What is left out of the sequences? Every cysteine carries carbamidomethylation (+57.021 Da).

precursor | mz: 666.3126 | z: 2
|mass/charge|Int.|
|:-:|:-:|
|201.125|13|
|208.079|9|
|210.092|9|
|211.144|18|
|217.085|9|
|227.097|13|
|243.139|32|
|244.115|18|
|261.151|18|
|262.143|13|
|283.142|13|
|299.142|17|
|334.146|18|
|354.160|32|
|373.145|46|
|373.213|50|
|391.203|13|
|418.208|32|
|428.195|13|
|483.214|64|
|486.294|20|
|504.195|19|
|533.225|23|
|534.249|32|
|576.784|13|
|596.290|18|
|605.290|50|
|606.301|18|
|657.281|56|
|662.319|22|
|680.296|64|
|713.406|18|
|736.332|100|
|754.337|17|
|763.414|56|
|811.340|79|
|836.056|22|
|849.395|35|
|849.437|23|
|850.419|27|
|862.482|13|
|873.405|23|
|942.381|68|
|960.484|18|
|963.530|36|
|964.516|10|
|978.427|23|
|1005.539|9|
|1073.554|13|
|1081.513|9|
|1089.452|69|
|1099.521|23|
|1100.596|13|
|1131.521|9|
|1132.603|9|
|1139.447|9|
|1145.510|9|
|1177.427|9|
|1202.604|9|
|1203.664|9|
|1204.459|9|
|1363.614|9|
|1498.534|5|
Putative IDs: {"[Gln->pyro-Glu]-QELELMAGDTNK": 0.99}
Precursor error: +2.4 ppm | Backbone bonds with an ion: 6 of 11 | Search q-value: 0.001 | Order taken from the database: Q1-L3, G8-T10, N11-K12
Fragment assignments: y7 = 736.332, b4 = 483.214, y6 = 605.290, b3 = 354.160, y5 = 534.249, y2 = 261.151, b5 = 596.290

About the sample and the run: Organism: Oncorhynchus mykiss. Conditions of this sample: material: posterior intestinal mucosa; treatment: mock exposure (sterile tryptic soya broth); time: 3 days post exposure; extract: FASP tryptic digest. The protease here was trypsin. Spectra from TripleTOF 5600.